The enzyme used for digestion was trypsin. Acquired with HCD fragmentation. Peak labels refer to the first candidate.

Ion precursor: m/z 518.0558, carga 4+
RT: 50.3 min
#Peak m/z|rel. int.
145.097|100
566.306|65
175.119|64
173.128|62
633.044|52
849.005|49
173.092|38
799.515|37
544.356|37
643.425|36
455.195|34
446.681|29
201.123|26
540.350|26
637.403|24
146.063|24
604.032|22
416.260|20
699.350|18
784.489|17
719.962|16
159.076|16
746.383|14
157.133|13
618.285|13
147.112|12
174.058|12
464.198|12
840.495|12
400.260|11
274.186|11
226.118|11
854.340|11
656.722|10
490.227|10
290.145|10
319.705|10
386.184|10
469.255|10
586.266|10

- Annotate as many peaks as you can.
  175.119 = y1 +R; 416.260 = y3 +LQ; 544.356 = y4 +K; 643.425 = y5 +V; 799.515 = y7 +GV; 400.260 = y7++; 719.962 = y12++; 784.489 = y13++ +E; 849.005 = y14++ +E; 604.032 = y15+++ +L; 633.044 = y16+++ +S; 656.722 = y17+++ +A; 173.092 = b2 +TA; 840.495 = y14-NH3++; 145.097 = a2; 159.076 = internal AS; 173.128 = internal SL-CO; 201.123 = internal SL

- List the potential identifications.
  1. TASLEELRELKGVVKLQR [99%]

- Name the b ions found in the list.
  b2.

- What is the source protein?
  1-phosphatidylinositol 4,5-bisphosphate phosphodiesterase beta-2 (PLCB2, Q00722), residues 886 to 903.

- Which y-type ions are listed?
  y1, y3, y4, y5, y7, y12, y13, y14, y15, y16 and y17.

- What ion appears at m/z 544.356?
  Peak m/z 544.356 -> y4: the last 4 residues (KLQR), charge 1+.